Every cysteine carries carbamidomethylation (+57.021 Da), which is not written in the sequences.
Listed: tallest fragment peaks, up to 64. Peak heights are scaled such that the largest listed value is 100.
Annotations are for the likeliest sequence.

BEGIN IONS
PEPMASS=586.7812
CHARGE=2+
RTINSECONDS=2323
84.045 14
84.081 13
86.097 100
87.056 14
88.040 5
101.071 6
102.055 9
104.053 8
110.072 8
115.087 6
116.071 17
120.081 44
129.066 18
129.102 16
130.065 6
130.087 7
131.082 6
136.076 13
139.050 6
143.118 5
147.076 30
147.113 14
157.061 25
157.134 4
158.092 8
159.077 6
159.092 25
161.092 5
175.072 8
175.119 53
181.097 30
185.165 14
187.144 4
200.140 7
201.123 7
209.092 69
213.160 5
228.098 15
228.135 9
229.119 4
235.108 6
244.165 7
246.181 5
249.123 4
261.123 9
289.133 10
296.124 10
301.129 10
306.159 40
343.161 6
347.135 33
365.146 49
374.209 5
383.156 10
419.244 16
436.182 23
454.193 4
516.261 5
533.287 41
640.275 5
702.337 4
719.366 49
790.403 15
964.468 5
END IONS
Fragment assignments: 175.119 [y1 +R], 306.159 [y2 +M], 419.244 [y3 +I], 533.287 [y4 +N], 719.366 [y5 +W], 790.403 [y6 +A], 964.468 [y8 +SS], 209.092 [b2 +(-17.03)-QP], 296.124 [b3 +S], 383.156 [b4 +S], 454.193 [b5 +A], 640.275 [b6 +W], 158.092 [y1-17], 289.133 [y2-17], 516.261 [y4-17], 702.337 [y5-17], 365.146 [b4-18], 436.182 [b5-18], 84.045 [a1], 181.097 [a2], 131.082 [internal SA-28], 147.076 [internal SS-28], 157.061 [internal SS-18], 159.077 [internal SA], 175.072 [internal SS], 200.140 [internal NI-28], 228.135 [internal NI], 301.129 [internal WN], 343.161 [internal PSSA], 86.097 [imm(L/I)], 87.056 [imm(N)], 101.071 [imm(Q)], 104.053 [imm(M)], 159.092 [imm(W)]
Interpretation: (-17.03)-QPSSAWNIMR, high, 99%
Modifications: cyclisation to pyroglutamate on the N-terminus
Monoisotopic mass: 1171.5444 Da
Matched intensity: 70%
Cleavages seen: 8 of 9
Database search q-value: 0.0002
Residues whose order the peaks leave open: Q1-P2

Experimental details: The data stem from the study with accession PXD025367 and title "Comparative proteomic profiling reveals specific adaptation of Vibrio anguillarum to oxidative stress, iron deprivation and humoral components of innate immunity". The material is from Vibrio anguillarum. Digestion protease: trypsin. Instrument: Q Exactive; fragmentation: HCD.